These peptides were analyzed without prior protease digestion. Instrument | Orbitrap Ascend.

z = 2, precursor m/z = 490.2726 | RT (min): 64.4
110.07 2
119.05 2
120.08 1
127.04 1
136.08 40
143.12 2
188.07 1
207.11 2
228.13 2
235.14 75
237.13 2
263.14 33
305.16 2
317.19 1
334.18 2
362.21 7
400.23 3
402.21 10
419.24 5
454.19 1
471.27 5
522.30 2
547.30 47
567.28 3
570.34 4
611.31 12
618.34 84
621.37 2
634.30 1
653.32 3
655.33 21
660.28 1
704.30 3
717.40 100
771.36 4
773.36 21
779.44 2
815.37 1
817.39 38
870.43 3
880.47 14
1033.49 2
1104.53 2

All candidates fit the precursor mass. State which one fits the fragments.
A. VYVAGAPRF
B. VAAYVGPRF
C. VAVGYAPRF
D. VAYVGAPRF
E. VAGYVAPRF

Choice A, VYVAGAPRF. b and y ion matches: 7 for A, 2 for B, 2 for C, 4 for D and 3 for E.

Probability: 0.99
What each peak is:
immonium F	120.08
immonium Y	136.08
int VAG	228.13
a2	235.14
b2	263.14
y2-NH3	305.16
int YVA	334.18
b3	362.21
y3-NH3	402.21
y3	419.24
y5	547.30
y6	618.34
y7	717.40
y8	880.47